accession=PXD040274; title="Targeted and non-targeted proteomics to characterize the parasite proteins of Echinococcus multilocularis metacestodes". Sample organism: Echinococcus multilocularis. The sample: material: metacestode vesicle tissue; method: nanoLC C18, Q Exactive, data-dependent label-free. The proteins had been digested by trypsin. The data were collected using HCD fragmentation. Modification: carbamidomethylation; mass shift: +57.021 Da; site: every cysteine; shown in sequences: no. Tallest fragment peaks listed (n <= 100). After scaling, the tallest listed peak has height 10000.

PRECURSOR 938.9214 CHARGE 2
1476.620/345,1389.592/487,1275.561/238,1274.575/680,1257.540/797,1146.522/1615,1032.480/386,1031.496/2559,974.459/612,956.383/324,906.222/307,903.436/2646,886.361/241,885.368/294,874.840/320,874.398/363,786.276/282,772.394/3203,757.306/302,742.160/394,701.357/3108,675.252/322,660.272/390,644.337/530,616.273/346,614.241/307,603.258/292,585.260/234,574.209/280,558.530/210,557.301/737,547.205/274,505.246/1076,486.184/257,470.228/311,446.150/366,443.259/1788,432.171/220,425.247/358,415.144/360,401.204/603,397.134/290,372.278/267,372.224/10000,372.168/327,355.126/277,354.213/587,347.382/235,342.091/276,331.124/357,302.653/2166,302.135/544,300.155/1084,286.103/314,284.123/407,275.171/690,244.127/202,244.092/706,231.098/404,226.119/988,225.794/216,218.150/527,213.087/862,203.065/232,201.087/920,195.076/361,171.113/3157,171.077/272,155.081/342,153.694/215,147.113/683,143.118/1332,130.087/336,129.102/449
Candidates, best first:
#1 VAETSDQDGAMAGSNAPGAK [secure]
Mods: none
Formula: C74H121N23O32S
Monoisotopic mass: 1875.8269 Da
Intensity explained: 79%
Cleavages seen: 18 of 19
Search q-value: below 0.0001
Taxon: Echinococcus multilocularis
Measured neutral mass: 1875.828 Da
Ions assigned: 129.102 -> y1-H2O, 130.087 -> y1-NH3, 143.118 -> a2, 147.113 -> y1, 155.081 -> internal-PG, 171.113 -> b2, 201.087 -> internal-AE, 203.065 -> internal-SD, 213.087 -> internal-ET-H2O, 218.150 -> y2, 226.119 -> internal-APG, 231.098 -> internal-ET, 244.092 -> internal-DQ, 275.171 -> y3, 284.123 -> internal-AET-H2O, 300.155 -> b3, 302.135 -> internal-AET, 331.124 -> internal-SDQ, 354.213 -> y4-H2O, 372.224 -> y4, 401.204 -> b4, 432.171 -> internal-TSDQ, 443.259 -> y5, 446.150 -> internal-SDQD, 470.228 -> b5-H2O, 557.301 -> y6, 585.260 -> b6-H2O, 603.258 -> b6, 644.337 -> y7, 701.357 -> y8, 772.394 -> y9, 885.368 -> b9-H2O, 903.436 -> y10, 956.383 -> b10-H2O, 974.459 -> y11, 1031.496 -> y12, 1146.522 -> y13, 1257.540 -> y14-NH3, 1274.575 -> y14, 1389.592 -> y15, 1476.620 -> y16